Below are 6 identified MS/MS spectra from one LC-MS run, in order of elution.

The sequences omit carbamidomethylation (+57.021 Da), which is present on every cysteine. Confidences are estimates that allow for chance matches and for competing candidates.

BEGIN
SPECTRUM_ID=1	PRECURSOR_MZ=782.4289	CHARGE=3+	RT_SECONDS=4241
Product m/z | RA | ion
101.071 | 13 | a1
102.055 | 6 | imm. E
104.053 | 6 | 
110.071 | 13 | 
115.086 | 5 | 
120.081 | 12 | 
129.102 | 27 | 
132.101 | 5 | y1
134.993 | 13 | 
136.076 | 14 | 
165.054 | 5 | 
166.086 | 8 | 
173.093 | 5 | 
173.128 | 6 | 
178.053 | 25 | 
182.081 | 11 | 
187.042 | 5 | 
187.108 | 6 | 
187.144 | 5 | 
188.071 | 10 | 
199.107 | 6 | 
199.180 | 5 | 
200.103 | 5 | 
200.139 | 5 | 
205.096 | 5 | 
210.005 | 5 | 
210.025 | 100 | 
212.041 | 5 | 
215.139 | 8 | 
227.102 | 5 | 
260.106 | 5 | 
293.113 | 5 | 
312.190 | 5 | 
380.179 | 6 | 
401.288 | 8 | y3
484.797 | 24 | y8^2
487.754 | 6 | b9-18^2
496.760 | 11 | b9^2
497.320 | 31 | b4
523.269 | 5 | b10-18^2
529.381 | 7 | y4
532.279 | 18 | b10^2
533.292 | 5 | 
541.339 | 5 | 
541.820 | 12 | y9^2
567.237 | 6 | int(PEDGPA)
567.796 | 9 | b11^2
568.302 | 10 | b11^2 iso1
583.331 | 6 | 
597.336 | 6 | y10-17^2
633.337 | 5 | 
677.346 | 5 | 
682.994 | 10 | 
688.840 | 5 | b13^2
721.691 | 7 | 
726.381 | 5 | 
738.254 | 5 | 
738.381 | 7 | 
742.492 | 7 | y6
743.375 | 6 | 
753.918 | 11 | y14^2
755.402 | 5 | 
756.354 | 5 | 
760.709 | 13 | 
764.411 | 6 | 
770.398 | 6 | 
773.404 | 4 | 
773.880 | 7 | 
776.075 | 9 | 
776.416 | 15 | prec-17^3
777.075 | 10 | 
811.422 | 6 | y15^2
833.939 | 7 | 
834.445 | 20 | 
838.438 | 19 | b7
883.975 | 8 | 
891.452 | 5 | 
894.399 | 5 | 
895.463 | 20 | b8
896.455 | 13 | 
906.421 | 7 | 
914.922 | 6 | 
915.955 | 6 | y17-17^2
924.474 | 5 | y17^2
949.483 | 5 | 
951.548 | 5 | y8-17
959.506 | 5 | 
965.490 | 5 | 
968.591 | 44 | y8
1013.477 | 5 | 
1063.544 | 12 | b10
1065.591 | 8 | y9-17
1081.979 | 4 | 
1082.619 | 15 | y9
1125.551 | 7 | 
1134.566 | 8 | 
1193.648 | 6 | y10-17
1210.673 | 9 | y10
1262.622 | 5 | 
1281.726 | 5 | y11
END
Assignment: QRVIPEDGPAAQNPENVKRLL isolated at M+1 (confidence 0.99)
Molecular formula: C101H170N32O32; Neutral mass: 2344.265 Da (M+1 peak)

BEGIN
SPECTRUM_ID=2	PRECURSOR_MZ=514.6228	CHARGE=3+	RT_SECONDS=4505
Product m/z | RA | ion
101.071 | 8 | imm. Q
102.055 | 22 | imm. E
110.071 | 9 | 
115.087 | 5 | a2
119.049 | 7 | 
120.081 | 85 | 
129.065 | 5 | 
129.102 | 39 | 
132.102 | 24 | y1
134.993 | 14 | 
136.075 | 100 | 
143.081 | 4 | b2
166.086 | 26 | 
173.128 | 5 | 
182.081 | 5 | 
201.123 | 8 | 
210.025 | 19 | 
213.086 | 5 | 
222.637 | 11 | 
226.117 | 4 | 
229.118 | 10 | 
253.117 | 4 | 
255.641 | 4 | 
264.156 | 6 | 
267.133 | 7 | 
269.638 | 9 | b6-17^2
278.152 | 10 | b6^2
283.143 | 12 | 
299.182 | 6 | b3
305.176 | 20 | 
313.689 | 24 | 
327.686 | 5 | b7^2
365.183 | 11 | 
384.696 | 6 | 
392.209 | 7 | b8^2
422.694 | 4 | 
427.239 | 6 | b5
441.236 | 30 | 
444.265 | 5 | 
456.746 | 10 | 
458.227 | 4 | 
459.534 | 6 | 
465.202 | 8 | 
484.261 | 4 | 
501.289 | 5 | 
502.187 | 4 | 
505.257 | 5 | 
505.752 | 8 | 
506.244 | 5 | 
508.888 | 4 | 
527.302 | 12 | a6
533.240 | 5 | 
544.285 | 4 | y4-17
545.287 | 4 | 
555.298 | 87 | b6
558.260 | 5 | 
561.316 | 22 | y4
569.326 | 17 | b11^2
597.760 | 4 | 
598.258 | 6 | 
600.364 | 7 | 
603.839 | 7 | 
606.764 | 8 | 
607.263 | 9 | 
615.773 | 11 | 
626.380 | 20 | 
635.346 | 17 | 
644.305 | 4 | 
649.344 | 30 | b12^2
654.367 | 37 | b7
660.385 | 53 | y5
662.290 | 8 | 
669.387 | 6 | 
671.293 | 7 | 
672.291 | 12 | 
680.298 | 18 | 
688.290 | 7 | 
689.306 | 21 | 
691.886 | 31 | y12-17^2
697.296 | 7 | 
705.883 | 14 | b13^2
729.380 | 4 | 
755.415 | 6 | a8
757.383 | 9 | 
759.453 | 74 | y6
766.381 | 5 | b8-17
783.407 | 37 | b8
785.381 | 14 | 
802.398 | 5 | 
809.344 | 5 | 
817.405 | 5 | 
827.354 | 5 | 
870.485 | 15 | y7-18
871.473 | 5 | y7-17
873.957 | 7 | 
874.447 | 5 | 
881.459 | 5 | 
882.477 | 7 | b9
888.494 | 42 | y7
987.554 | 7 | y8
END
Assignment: AARAGQVEVVRCLL (confidence 0.99)
Molecular formula: C65H116N22O19S; Neutral mass: 1540.847 Da

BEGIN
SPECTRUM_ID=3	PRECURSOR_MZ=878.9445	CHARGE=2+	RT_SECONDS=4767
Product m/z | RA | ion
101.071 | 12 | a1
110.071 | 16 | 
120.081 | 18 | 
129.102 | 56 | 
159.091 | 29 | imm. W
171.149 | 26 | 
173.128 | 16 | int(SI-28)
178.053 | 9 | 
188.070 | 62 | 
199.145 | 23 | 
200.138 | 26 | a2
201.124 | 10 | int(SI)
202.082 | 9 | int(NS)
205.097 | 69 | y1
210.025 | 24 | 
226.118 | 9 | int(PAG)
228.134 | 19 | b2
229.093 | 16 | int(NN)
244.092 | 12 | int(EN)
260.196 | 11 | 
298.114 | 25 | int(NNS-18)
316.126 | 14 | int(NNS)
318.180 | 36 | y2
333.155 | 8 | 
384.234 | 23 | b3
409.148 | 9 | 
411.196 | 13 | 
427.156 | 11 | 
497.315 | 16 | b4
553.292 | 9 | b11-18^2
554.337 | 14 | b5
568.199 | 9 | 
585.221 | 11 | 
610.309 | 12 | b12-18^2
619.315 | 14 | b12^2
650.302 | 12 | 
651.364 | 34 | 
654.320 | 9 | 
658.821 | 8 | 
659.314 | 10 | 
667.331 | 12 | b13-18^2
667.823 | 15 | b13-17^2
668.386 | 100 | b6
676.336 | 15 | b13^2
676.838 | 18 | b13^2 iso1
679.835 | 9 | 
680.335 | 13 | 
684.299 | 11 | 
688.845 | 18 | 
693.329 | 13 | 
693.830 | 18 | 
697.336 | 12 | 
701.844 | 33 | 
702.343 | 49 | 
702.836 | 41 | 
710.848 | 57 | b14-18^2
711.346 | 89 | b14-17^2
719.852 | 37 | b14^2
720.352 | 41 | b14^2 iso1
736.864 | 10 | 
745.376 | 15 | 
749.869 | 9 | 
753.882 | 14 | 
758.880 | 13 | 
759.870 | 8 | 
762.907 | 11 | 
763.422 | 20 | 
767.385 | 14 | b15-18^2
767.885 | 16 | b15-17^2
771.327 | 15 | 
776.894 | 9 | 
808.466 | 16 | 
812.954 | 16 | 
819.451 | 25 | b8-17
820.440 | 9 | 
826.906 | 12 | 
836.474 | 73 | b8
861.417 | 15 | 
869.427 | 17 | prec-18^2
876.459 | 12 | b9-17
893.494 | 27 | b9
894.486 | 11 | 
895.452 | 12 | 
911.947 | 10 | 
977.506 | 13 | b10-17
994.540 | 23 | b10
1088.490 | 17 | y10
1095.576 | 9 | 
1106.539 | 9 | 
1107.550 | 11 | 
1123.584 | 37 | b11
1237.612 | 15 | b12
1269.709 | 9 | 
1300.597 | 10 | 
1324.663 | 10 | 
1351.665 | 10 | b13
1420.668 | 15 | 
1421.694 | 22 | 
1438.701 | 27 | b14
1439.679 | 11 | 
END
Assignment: QVRLGNPAGTENNSIW isolated at M+1 (confidence 0.99)
Molecular formula: C75H118N24O25; Neutral mass: 1755.874 Da (M+1 peak)

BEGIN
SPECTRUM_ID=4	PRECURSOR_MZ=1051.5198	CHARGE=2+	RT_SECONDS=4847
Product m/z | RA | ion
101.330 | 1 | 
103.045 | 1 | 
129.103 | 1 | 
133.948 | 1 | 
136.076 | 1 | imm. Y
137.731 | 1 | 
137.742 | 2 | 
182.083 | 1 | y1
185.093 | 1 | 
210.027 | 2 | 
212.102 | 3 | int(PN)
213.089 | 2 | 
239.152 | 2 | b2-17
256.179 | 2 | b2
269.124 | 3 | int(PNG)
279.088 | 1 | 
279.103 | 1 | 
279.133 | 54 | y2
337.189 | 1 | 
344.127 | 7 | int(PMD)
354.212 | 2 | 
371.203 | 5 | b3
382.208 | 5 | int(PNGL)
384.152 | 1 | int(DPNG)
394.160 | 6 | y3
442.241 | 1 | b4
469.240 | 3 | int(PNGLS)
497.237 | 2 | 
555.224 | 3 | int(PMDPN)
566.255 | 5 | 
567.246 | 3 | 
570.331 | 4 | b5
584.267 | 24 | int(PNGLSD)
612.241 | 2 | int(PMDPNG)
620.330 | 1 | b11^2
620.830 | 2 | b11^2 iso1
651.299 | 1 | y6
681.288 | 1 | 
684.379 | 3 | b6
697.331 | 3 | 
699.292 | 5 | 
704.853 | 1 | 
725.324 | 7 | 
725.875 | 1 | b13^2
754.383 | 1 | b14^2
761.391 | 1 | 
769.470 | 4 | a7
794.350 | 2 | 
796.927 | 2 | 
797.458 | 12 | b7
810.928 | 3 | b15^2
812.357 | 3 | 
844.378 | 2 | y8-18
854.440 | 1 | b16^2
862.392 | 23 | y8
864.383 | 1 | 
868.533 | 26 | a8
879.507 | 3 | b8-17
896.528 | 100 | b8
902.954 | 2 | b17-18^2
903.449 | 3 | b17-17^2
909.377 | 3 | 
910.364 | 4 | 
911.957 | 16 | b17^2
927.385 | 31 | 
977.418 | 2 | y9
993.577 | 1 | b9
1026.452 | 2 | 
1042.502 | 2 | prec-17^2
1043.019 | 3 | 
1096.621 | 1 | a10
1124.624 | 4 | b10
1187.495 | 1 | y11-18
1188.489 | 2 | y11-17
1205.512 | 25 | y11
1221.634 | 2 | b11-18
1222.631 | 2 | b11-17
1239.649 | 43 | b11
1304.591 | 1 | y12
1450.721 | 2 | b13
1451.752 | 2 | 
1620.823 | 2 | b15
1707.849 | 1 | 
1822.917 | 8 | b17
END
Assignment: VRDAKNLVPMDPNGLSDPY isolated at M+1 (confidence 0.99)
Molecular formula: C91H145N25O30S; Neutral mass: 2101.025 Da (M+1 peak)

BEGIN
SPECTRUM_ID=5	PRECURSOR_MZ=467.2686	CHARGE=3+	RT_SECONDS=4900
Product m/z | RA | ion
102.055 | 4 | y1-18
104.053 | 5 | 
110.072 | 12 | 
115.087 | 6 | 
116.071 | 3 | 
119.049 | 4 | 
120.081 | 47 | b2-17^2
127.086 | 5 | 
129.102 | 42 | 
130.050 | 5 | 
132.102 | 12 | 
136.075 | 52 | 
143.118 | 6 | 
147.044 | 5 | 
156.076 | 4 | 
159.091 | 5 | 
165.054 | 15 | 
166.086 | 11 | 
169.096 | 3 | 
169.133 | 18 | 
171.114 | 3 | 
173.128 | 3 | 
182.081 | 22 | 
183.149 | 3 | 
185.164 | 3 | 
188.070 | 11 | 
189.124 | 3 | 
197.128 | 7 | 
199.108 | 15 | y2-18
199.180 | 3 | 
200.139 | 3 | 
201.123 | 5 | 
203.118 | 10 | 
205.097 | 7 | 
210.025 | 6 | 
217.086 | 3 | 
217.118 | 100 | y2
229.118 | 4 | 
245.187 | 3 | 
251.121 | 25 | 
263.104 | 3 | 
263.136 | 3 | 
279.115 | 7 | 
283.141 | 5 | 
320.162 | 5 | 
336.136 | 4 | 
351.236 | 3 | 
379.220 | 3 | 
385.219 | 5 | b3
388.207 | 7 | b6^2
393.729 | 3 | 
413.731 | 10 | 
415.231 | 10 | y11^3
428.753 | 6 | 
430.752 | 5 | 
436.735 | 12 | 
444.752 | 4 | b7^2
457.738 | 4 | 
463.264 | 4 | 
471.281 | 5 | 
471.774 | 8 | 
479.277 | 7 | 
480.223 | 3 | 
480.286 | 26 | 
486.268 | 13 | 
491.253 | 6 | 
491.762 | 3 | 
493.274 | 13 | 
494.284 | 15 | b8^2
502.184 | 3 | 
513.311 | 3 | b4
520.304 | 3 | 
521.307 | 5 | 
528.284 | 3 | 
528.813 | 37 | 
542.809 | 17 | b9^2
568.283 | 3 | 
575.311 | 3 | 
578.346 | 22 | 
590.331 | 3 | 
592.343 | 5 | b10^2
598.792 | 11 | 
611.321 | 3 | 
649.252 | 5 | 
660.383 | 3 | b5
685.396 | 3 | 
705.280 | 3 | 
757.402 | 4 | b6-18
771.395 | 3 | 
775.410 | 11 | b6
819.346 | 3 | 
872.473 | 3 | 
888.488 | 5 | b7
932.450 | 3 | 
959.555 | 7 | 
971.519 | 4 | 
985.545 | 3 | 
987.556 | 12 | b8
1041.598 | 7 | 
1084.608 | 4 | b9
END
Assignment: RVEKFDLVPVPT (confidence 0.99)
Molecular formula: C65H106N16O18; Neutral mass: 1398.784 Da

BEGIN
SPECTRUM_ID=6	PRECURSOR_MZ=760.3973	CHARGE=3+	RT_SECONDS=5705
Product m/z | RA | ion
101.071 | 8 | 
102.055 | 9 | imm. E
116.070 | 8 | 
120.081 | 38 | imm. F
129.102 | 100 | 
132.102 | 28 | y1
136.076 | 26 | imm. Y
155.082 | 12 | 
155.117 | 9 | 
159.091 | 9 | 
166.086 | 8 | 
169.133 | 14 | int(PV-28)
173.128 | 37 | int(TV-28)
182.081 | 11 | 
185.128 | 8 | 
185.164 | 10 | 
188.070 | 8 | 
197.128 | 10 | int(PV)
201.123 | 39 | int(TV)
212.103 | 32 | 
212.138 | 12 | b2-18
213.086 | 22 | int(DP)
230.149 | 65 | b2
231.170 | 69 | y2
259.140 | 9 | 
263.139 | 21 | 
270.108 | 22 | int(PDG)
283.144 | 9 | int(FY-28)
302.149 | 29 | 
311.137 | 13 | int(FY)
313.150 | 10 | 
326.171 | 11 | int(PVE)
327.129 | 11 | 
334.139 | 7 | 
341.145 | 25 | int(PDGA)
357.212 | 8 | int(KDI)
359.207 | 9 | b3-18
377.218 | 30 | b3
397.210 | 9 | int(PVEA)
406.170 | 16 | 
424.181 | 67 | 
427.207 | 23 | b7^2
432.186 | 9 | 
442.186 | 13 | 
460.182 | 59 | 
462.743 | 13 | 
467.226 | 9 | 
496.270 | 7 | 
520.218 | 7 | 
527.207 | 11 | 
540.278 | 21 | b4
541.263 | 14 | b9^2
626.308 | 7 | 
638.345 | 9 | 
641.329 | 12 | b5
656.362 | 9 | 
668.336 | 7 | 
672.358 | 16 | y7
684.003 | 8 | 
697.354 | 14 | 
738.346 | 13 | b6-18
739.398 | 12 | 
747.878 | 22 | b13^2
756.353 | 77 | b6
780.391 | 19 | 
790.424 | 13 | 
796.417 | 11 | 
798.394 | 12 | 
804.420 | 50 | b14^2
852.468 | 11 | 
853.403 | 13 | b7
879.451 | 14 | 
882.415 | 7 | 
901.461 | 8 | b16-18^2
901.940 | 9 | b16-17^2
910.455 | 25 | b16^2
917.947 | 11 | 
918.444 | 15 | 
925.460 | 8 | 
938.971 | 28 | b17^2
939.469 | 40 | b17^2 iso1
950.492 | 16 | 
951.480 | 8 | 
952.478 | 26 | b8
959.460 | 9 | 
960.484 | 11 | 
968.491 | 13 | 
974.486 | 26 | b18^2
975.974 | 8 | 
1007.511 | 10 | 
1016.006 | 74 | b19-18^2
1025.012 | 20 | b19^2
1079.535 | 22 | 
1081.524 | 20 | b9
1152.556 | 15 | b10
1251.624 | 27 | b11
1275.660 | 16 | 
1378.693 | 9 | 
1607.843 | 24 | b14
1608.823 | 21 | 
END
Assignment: TKFYTDPVEAVKDIPDGATVL (confidence 0.99)
Molecular formula: C104H163N23O34; Neutral mass: 2278.170 Da

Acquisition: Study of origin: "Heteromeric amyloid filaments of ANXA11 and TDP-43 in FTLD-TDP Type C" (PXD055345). Derived from Homo sapiens. Sample conditions: material: prefrontal cortex, sarkosyl-insoluble filament extract; clinical group: FTLD-TDP type C; extract: sarkosyl-insoluble, chymotrypsin digest; fraction: 4. The protease here was chymotrypsin. The instrument in this experiment was Q Exactive Plus; ions were fragmented by HCD.